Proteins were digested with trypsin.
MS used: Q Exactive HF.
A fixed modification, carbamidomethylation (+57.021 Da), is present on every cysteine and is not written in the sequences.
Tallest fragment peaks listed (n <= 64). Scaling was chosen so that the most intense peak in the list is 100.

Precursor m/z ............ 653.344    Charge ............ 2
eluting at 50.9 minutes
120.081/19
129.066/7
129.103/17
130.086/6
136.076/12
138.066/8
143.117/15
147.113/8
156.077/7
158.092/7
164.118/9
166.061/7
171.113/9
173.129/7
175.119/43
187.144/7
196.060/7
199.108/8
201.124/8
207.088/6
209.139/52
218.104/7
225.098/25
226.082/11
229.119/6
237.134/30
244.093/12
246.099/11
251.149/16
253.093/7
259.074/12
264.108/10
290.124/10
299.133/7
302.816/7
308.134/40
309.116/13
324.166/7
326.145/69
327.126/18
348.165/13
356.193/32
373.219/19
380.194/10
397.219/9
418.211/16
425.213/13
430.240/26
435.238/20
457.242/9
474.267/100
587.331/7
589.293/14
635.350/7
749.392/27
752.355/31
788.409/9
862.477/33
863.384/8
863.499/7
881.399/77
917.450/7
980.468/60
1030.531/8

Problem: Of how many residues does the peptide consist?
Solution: 11 residues long.

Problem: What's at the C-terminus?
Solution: Residue: arginine (R).

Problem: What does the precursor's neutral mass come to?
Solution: Neutral mass: 1304.673 Da; formula: (m/z − 1.00728) × 2.

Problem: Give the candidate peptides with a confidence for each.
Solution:
1. ENTVINTVPYR (prob. 0.99)

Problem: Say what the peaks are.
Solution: {"y1": 175.119, "y7": 862.477, "y6": 749.392, "y3": 435.238, "b3-H2O": 327.126, "y3-NH3": 418.211, "imm. Y": 136.076, "b2": 244.093, "b2-H2O": 226.082, "y1-NH3": 158.092, "y5": 635.350}
Further peaks fit a co-eluting peptide: EM(+15.99)LENSPMALR [z=2] - y5 587.331, y7 788.409, y8 917.450, y9 1030.531